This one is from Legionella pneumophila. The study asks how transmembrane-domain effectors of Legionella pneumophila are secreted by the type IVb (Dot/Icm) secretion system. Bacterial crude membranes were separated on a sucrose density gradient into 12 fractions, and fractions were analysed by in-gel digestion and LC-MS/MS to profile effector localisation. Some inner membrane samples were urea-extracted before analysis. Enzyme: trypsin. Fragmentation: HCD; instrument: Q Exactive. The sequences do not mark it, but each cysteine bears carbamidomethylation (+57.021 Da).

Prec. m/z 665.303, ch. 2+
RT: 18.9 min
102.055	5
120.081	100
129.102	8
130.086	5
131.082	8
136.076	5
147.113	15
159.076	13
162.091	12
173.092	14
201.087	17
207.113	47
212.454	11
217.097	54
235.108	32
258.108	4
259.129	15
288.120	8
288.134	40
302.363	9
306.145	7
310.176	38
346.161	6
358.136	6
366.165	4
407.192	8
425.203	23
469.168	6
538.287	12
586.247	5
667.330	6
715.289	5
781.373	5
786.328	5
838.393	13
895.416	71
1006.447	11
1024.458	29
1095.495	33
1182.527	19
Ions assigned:
147.113	y(1) +K
310.176	y(2) +Y
425.203	y(3) +D
538.287	y(4) +I
667.330	y(5) +E
781.373	y(6) +N
838.393	y(7) +G
895.416	y(8) +G
1024.458	y(9) +E
1095.495	y(10) +A
1182.527	y(11) +S
235.108	b(2) +FS
306.145	b(3) +A
129.102	y(1)-H2O
130.086	y(1)-NH3
407.192	y(3)-H2O
1006.447	y(9)-H2O
217.097	b(2)-H2O
288.134	b(3)-H2O
207.113	a(2)
131.082	int SA-CO
159.076	int SA
173.092	int AE-CO
201.087	int AE
258.108	int AEG
288.120	int SAE
358.136	int EGGN
102.055	imm(E)
120.081	imm(F)
136.076	imm(Y)
Best match: FSAEGGNEIDYK (confident)
Chemical formula: C58H84N14O22
Share of listed intensity explained: 89%
Bond coverage: 11 of 11
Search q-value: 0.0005
Protein match: Small ribosomal subunit protein bS18 (rpsR, Q5ZV49)
Location: 13-24
Organism: Legionella pneumophila
Precursor neutral mass: 1328.591 Da
Stretches of unproven order: none